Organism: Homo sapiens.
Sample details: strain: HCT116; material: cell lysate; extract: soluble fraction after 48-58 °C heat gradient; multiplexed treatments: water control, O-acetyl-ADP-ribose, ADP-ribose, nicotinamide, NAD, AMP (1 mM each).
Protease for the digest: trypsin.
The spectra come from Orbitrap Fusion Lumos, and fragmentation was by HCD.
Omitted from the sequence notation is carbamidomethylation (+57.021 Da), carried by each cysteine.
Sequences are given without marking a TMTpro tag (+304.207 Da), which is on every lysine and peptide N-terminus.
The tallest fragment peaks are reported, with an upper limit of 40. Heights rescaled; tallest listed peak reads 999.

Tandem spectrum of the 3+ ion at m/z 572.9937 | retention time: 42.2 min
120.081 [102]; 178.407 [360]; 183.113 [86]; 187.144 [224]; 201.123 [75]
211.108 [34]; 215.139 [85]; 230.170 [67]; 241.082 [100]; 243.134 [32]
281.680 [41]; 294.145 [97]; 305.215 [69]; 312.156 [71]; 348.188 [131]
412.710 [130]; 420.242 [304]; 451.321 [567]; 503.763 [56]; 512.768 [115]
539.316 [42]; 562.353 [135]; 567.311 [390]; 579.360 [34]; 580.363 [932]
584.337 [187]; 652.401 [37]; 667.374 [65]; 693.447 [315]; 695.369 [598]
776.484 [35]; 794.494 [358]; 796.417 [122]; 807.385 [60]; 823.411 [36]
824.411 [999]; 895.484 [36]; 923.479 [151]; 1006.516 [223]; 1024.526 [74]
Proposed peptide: DFQEVTLEK
Confidence: confident, 99%
PTMs: only the fixed ones; Chemical formula: C65[13C]14H127N13[15N]4O24; Calculated mass: 1715.9591 Da
Assigned peaks:
120.081 [102] = F immonium; 178.407 [360] = none; 183.113 [86] = internal VT-H2O; 187.144 [224] = internal TL-CO; 201.123 [75] = internal VT
211.108 [34] = none; 215.139 [85] = internal TL; 230.170 [67] = none; 241.082 [100] = none; 243.134 [32] = internal LE
281.680 [41] = y2-H2O++; 294.145 [97] = none; 305.215 [69] = cleaved tag; 312.156 [71] = none; 348.188 [131] = none
412.710 [130] = none; 420.242 [304] = b1; 451.321 [567] = y1; 503.763 [56] = none; 512.768 [115] = none
539.316 [42] = a2; 562.353 [135] = y2-H2O; 567.311 [390] = b2; 579.360 [34] = none; 580.363 [932] = y2
584.337 [187] = none; 652.401 [37] = none; 667.374 [65] = a3; 693.447 [315] = y3; 695.369 [598] = b3
776.484 [35] = y4-H2O; 794.494 [358] = y4; 796.417 [122] = a4; 807.385 [60] = b4-NH3; 823.411 [36] = none
824.411 [999] = b4; 895.484 [36] = a5; 923.479 [151] = b5; 1006.516 [223] = b6-H2O; 1024.526 [74] = b6